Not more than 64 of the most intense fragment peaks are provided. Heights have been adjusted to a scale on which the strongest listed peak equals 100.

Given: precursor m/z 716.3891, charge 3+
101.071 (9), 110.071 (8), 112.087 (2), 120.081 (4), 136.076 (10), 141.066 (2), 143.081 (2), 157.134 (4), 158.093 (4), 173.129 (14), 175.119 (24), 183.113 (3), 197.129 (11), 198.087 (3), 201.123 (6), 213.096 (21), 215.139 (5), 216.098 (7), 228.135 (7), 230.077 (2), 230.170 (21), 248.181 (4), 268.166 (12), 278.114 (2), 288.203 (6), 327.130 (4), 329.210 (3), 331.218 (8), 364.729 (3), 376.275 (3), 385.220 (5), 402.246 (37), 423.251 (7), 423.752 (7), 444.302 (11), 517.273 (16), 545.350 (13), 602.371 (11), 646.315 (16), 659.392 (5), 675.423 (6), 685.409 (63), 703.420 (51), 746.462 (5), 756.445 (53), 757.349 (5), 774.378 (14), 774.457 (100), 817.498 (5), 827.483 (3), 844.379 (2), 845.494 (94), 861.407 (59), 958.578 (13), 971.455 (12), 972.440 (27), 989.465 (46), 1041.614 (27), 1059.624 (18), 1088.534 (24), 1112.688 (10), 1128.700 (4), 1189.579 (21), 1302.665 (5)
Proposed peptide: [+229.1629]-TLTGTAALTVQSQEDNLR (high, 99%)
Mods: a TMT 6/10/11-plex tag on the N-terminus
Formula: C87[13C]4H156N25[15N]O33
Theoretical neutral mass: 2146.1433 Da
Matched intensity: 89%
Cleavages seen: 17 of 17
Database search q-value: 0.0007
Observed mass: 2146.145 Da
Order taken from the database: none
Fragment matches:
| m/z | ion |
|---|---|
| 101.071 | immonium Q |
| 112.087 | immonium R-17 |
| 143.081 | int(AA) |
| 158.093 | y1-17 |
| 173.129 | int(TV-28) |
| 175.119 | y1 |
| 183.113 | int(TV-18) |
| 197.129 | int(LT-18) |
| 198.087 | int(QS-18) |
| 201.123 | int(TV) |
| 215.139 | int(LT) |
| 216.098 | int(QS) |
| 228.135 | int(VQ) |
| 230.077 | int(DN) |
| 230.170 | cleaved tag |
| 288.203 | y2 |
| 331.218 | b1 |
| 385.220 | y3-17 |
| 402.246 | y3 |
| 444.302 | b2 |
| 517.273 | y4 |
| 545.350 | b3 |
| 602.371 | b4 |
| 646.315 | y5 |
| 675.423 | a5 |
| 685.409 | b5-18 |
| 703.420 | b5 |
| 746.462 | a6 |
| 756.445 | b6-18 |
| 757.349 | y6-17 |
| 774.378 | y6 |
| 774.457 | b6 |
| 817.498 | a7 |
| 827.483 | b7-18 |
| 844.379 | y7-17 |
| 845.494 | b7 |
| 861.407 | y7 |
| 958.578 | b8 |
| 971.455 | y8-18 |
| 972.440 | y8-17 |
| 989.465 | y8 |
| 1041.614 | b9-18 |
| 1059.624 | b9 |
| 1088.534 | y9 |
| 1189.579 | y10 |
| 1302.665 | y11 |

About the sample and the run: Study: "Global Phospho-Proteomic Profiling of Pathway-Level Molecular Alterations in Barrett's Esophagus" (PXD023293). The biological material was derived from Homo sapiens. The sample: material: esophageal biopsy; multiplexed: Barrett's esophagus, paired adjacent normal and non-Barrett's control biopsies. Proteolysis: trypsin. Tandem mass spectra were obtained on Q Exactive HF-X. Peaks come from MaxQuant's processed lists, in which most multiply charged fragments are given as 1+.